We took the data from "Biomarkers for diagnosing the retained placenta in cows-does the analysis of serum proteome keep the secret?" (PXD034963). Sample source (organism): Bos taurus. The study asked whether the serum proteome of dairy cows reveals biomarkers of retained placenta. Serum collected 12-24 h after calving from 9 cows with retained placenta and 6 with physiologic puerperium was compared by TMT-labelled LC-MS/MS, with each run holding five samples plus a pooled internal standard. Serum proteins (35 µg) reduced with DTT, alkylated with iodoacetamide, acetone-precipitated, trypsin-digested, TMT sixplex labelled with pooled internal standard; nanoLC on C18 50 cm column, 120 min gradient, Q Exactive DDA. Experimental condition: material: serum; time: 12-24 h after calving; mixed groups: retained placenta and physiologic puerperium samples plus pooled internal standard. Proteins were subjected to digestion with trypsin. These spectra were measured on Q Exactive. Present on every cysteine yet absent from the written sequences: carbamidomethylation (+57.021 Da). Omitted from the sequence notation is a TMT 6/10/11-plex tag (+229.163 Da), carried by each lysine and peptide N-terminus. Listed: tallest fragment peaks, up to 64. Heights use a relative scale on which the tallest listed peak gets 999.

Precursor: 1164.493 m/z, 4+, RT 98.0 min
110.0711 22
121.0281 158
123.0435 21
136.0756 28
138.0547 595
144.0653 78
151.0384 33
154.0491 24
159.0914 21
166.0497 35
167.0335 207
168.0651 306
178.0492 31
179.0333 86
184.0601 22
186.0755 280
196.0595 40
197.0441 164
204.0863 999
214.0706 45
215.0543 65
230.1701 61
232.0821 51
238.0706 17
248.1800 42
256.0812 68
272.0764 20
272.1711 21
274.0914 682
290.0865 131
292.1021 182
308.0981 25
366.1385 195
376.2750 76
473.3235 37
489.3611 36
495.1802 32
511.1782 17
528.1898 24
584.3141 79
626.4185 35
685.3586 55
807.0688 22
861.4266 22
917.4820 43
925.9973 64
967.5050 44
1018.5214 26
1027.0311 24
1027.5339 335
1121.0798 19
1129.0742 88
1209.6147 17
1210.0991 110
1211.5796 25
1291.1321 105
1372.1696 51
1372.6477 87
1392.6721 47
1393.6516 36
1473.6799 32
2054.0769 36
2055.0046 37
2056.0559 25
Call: NENFNFTEHLK plus an N-glycan near 2804 Da; its composition is open
Probability: 0.90
Lower-ranked matches: none
Neutral mass: 4653.943 Da
Assignments:
mz,ion
376.28,y_1 +K
489.36,y_2 +L
626.42,y_3 +H
138.05,HexNAc fragment oxonium
144.07,HexNAc fragment oxonium
168.07,HexNAc-2H2O oxonium
186.08,HexNAc-H2O oxonium
204.09,HexNAc oxonium
274.09,NeuAc-H2O oxonium
292.10,NeuAc oxonium
366.14,HexHexNAc oxonium
528.19,Hex2HexNAc oxonium
685.36,Y1+++
807.07,Y3+++
926.00,Y0++
1027.53,Y1++
1129.07,Y2++
1210.10,Y3++
1291.13,Y4++
1372.17,Y5++
2054.08,Y1
110.07,imm. H
230.17,whole tag